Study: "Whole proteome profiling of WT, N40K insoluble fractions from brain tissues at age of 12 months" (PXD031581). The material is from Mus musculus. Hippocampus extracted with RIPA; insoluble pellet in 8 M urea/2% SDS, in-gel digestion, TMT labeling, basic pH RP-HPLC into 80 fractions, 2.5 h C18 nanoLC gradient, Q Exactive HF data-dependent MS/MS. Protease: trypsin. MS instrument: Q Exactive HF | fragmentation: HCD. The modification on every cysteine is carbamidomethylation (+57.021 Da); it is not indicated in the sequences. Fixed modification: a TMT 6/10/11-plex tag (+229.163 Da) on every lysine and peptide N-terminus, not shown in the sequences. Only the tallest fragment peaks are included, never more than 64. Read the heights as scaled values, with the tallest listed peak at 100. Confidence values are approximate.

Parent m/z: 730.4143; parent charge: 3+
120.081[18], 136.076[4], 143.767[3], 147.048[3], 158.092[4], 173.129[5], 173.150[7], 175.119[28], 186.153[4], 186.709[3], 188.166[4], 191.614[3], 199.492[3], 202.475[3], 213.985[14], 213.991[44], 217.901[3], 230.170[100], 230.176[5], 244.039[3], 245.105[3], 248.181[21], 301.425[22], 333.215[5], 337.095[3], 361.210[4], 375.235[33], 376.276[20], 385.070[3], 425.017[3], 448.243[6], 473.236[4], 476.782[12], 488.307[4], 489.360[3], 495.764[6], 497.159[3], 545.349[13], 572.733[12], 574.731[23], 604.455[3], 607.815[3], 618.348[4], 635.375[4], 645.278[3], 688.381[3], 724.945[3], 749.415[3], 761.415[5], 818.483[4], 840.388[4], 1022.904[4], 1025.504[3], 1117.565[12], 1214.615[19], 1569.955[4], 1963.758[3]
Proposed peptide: MSLGKPPQMSLADSLR (99%)
PTMs: only the fixed ones | Elemental formula: C89[13C]8H167N23[15N]2O27S2 | Cleavages seen: 8 of 15 | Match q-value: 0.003 | Protein match: BCLAF1 and THRAP3 family member 3 (Bclaf3, A2AG58) | Location: 167-182 | Species: Mus musculus | Order taken from the database: L3-G4, P7-M9, S10-D13, S14-L15
Fragment assignments:
m/z 158.092: y1-NH3
m/z 175.119: y1
m/z 230.170: whole tag
m/z 333.215: a1
m/z 361.210: b1
m/z 375.235: y3
m/z 448.243: b2
m/z 473.236: y4-NH3
m/z 488.307: b5²⁺
m/z 607.815: y11²⁺
m/z 618.348: b4
m/z 749.415: b10-H2O²⁺
m/z 761.415: y7
m/z 1117.565: y10
m/z 1214.615: y11